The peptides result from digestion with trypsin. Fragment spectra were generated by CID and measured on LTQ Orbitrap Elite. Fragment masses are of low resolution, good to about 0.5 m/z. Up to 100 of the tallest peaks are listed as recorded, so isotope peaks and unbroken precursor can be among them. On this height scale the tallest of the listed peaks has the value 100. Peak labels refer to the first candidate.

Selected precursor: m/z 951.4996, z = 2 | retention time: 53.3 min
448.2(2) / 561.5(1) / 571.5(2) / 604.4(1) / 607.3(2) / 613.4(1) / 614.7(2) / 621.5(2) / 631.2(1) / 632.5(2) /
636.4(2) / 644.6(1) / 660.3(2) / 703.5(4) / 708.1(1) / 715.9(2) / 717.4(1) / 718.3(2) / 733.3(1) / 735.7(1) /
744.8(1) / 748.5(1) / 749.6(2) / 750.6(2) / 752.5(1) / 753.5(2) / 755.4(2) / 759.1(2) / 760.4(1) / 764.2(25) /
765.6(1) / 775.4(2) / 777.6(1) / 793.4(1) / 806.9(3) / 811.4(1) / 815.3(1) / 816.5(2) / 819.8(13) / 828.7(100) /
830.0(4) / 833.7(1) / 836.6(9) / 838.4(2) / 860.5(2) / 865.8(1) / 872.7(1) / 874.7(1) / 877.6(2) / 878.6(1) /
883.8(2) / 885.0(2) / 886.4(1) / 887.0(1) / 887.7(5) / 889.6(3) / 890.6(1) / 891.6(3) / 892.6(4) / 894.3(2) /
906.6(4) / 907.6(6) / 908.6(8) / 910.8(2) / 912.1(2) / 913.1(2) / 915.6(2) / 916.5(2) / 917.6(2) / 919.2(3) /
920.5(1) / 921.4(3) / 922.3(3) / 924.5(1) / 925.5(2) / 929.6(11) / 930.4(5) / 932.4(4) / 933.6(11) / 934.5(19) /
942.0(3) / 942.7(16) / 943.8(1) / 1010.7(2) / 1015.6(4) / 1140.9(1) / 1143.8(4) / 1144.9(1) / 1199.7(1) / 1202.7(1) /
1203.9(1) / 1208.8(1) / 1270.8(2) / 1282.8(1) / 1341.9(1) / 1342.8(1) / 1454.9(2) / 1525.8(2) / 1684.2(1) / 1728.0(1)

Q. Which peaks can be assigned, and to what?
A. 828.7 is y16++, 764.2 is y15++, 942.7 is precursor-H2O++, 819.8 is y16-H2O++, 887.7 is y9, 1143.8 is y11, 703.5 is y7, 1454.9 is b14, 816.5 is y8, 1144.9 is y11 iso1

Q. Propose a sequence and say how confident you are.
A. MDEGGLRQQALAAIATTR
Confidence in the match: 0.99
Also possible: none

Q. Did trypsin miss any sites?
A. Missed cleavage count: 1; located after R7.

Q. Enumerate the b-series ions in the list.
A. b14.

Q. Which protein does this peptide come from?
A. Isoleucine--tRNA ligase (ileS, A0A1E7YJA8), residues 423 to 440.